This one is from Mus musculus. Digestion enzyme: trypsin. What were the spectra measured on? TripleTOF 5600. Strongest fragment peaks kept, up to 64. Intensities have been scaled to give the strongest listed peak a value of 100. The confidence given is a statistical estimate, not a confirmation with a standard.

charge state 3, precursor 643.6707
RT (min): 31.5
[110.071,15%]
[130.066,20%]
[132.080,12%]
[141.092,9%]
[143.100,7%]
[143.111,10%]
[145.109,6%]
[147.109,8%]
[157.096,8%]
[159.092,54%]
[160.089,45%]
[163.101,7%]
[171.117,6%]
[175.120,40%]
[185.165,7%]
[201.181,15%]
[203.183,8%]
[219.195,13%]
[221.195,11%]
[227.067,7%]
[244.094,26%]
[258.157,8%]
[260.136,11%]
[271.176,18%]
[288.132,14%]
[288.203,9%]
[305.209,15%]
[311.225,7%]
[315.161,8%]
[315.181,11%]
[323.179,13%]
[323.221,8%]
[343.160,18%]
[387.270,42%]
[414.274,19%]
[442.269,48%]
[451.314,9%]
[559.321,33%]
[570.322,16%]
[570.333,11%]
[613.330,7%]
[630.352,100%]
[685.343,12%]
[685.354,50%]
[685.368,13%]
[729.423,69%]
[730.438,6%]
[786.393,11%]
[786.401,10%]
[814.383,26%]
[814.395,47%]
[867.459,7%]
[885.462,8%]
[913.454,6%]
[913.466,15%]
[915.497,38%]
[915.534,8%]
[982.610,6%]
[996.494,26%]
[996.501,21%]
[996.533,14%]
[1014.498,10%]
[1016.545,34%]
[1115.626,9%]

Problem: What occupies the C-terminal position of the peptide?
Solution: R, arginine.

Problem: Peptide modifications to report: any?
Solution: Yes. On the peptide: an iTRAQ 8-plex tag on the N-terminus.

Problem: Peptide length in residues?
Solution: 14 amino acid residues.

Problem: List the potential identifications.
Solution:
* [iTRAQ8plex]-HQDEVTWVAGDVIR [99%]

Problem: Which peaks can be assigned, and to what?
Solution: {"imm H": 110.071, "imm W": 159.092, "y1": 175.120, "internal-QD": 244.094, "internal-TW-CO": 260.136, "y2-NH3": 271.176, "internal-TW": 288.132, "y2": 288.203, "whole tag": 305.209, "internal-VAGD": 343.160, "y3": 387.270, "a1": 414.274, "b1": 442.269, "y5": 559.321, "b2": 570.333, "y6-NH3": 613.330, "y6": 630.352, "b3": 685.354, "y7": 729.423, "a4": 786.401, "b4": 814.395, "b5": 913.466, "y8": 915.497, "b6-H2O": 996.501, "b6": 1014.498, "y9": 1016.545, "y10": 1115.626}

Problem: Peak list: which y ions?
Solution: y1, y2, y3, y5, y6, y7, y8, y9 and y10.

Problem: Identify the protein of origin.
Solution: Structural maintenance of chromosomes flexible hinge domain-containing protein 1 (Smchd1, Q6P5D8), residues 1055 to 1068.